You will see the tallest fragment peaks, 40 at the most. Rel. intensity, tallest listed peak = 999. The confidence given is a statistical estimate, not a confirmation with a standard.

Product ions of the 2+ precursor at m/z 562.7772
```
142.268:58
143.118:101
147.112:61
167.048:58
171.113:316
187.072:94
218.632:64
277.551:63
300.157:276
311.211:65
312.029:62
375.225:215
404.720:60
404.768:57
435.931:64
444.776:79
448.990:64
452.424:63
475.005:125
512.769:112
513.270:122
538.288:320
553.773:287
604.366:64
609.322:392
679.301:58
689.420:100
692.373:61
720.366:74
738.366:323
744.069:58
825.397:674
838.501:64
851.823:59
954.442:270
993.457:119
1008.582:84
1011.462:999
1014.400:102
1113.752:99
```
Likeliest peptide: LGESEAYK(succ)K (prob. 0.80) or LGESEAYKK(succ) (prob. 0.15)
Annotated peaks for the first candidate:
```
142.268:58 [?]
143.118:101 [a2]
147.112:61 [y1]
167.048:58 [?]
171.113:316 [b2]
187.072:94 [int GE]
218.632:64 [?]
277.551:63 [?]
300.157:276 [b3]
311.211:65 [?]
312.029:62 [?]
375.225:215 [y2]
404.720:60 [?]
404.768:57 [?]
435.931:64 [?]
444.776:79 [?]
448.990:64 [?]
452.424:63 [?]
475.005:125 [?]
512.769:112 [?]
513.270:122 [?]
538.288:320 [y3]
553.773:287 [precursor-H2O++]
604.366:64 [?]
609.322:392 [y4]
679.301:58 [?]
689.420:100 [?]
692.373:61 [?]
720.366:74 [y5-H2O]
738.366:323 [y5]
744.069:58 [?]
825.397:674 [y6]
838.501:64 [?]
851.823:59 [?]
954.442:270 [y7]
993.457:119 [y8-H2O]
1008.582:84 [?]
1011.462:999 [y8]
1014.400:102 [?]
1113.752:99 [?]
```

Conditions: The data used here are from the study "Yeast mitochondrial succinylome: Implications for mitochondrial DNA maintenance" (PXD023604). The biological material was derived from Saccharomyces cerevisiae. The study maps lysine succinylation of proteins in purified mitochondria of Saccharomyces cerevisiae. Mitoplasts from wild type and an LSC1 deletion strain (succinyl-CoA ligase subunit) were analysed in biological triplicates, with anti-succinyllysine enrichment and a protein background aliquot. Sample details: material: mitochondria (mitoplasts); genotype: wild type; extract: anti-succinyllysine enrichment. Digestion: trypsin. Run on LTQ Orbitrap Elite, fragmented with HCD.